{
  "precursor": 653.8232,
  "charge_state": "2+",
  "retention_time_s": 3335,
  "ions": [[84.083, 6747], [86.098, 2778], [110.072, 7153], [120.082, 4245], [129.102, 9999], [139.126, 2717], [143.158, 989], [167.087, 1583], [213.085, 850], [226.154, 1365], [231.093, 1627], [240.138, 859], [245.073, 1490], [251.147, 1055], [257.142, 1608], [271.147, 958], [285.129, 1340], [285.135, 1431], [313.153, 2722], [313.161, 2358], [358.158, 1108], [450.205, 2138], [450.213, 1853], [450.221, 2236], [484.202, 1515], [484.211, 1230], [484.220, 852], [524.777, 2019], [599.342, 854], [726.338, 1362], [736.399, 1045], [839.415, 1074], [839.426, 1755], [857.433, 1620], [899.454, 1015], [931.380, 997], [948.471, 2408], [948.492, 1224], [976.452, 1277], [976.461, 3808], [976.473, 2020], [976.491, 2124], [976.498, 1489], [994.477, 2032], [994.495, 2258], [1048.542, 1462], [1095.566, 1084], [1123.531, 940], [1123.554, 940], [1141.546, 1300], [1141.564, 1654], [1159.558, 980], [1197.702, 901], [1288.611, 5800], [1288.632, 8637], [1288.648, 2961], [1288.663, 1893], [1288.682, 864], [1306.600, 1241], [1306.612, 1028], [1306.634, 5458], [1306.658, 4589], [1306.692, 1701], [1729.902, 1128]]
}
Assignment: EEKDELLHFF
Estimated probability: 90%
Other possibilities: n/a
PTMs: none
Elemental formula: C61H87N13O19
Calculated monoisotopic mass: 1305.6241 Da
Explained intensity: 31%
Bonds covered: 4 of 9
Organism: Homo sapiens
Precursor neutral mass: 1305.632 Da
Order taken from the database: K3-L7
Peak identities: [(86.098, "L/I immonium"), (110.072, "H immonium"), (120.082, "F immonium"), (231.093, "a2"), (313.153, "y2"), (358.158, "int. DEL"), (450.213, "y3"), (484.202, "b4-H2O"), (524.777, "y8++"), (726.338, "b6-H2O"), (839.415, "b7-H2O"), (857.433, "b7"), (976.473, "b8-H2O"), (994.477, "b8"), (1048.542, "y8"), (1123.531, "b9-H2O"), (1141.546, "b9"), (1159.558, "y9-H2O"), (1306.634, "prec")]

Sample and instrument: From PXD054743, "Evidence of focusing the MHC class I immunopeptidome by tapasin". Sampled organism(s): Homo sapiens. The sample: strain: LCL 721.220; material: B-lymphoblast cell line; genotype: HLA-B*44:02 with tapasin; extract: MHC class I immunoaffinity purified peptides, acid eluted; fraction: 5. The experiment did not involve protease digestion of the sample. For these measurements the instrument was TripleTOF 5600.